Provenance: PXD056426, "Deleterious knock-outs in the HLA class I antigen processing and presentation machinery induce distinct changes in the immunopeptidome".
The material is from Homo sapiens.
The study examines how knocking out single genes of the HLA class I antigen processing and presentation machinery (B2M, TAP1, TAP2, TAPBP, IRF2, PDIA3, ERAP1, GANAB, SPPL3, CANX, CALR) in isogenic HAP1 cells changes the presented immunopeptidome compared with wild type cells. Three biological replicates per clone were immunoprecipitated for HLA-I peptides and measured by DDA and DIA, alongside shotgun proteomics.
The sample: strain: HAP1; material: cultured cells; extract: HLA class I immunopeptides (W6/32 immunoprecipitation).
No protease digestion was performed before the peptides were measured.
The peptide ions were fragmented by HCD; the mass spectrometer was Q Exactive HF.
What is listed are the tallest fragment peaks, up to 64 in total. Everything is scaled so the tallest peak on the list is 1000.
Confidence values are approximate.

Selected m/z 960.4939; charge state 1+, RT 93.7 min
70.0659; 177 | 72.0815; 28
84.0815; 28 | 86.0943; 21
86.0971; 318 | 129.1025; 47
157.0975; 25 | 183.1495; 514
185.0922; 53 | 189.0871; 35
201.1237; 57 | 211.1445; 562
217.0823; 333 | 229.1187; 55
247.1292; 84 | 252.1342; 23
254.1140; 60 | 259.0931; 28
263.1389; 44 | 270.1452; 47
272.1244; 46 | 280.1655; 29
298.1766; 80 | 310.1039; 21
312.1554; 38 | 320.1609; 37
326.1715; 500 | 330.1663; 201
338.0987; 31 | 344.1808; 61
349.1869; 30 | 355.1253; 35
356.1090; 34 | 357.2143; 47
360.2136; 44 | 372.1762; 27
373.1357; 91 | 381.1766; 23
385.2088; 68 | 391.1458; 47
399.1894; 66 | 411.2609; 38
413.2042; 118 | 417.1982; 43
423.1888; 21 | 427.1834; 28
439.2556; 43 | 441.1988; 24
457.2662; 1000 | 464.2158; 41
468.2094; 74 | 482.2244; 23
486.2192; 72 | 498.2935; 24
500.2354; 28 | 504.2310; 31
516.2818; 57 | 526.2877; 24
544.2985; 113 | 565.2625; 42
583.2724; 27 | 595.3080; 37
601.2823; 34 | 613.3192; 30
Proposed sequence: SEISSPIDI
Confidence: 99%
PTMs: none
Formula: C41H69N9O17
Calculated monoisotopic mass: 959.4811 Da
Error: +5.7 ppm
Explained intensity: 80%
Cleavages seen: 6 of 8
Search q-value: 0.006
Protein match: Kinesin-like protein KIF20B (KIF20B, Q96Q89)
Stretches of unproven order: S1-E2, D8-I9
Ion assignments: 70.0659 [imm(P)]; 86.0971 [imm(L/I)]; 157.0975 [internal SP-CO]; 183.1495 [internal PI-CO]; 185.0922 [internal SP]; 189.0871 [a2]; 201.1237 [internal IS]; 211.1445 [internal PI]; 217.0823 [b2]; 229.1187 [y2-H2O]; 247.1292 [y2]; 254.1140 [internal SSP-H2O]; 272.1244 [internal SSP]; 280.1655 [internal SPI-H2O]; 298.1766 [internal SPI]; 326.1715 [internal PID]; 330.1663 [b3]; 360.2136 [y3]; 385.2088 [internal ISSP]; 399.1894 [b4-H2O]; 413.2042 [internal SPID]; 417.1982 [b4]; 439.2556 [y4-H2O]; 457.2662 [y4]; 486.2192 [b5-H2O]; 504.2310 [b5]; 526.2877 [y5-H2O]; 544.2985 [y5]; 583.2724 [b6-H2O]; 601.2823 [b6]; 613.3192 [y6-H2O]